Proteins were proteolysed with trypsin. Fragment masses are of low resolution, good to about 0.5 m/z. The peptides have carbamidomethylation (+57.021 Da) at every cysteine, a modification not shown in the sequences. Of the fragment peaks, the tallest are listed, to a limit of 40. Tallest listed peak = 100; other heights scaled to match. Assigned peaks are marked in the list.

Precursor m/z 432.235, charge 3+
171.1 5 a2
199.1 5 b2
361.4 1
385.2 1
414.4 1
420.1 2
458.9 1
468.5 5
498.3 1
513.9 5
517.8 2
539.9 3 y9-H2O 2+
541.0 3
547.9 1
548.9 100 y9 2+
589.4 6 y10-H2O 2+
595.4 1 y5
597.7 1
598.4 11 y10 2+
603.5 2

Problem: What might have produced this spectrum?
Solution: VVTRPFSFEGR, probability 99%

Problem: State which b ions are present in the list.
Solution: b2.